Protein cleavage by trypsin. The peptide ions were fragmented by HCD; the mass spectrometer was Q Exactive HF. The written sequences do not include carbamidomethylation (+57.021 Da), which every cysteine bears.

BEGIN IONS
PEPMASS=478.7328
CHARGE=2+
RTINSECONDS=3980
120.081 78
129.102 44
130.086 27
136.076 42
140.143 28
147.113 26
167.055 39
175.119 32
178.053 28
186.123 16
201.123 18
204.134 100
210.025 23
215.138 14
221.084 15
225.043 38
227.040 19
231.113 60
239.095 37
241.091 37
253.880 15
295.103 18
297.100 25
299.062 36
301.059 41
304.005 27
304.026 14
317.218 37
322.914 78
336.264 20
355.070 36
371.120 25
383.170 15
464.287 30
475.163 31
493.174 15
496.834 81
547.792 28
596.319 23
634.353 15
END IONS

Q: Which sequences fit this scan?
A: (pyro)-QFSM(ox)FLGK
Estimated confidence: very strong, 99%

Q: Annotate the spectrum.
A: 147.113: y1+; 204.134: y2+; 317.218: y3+; 464.287: y4+; 493.174: b4+; 129.102: y1-H2O+; 130.086: y1-NH3+; 186.123: y2-H2O+; 634.353: y6-CH4SO+; 475.163: b4-H2O+; 231.113: a2+; 120.081: Imm-F

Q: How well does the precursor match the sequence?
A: The calculated m/z comes out at 478.7309, for an error of +3.9 ppm.

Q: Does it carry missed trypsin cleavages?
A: Zero missed sites.

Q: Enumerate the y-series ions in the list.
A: y1, y2, y3 and y4.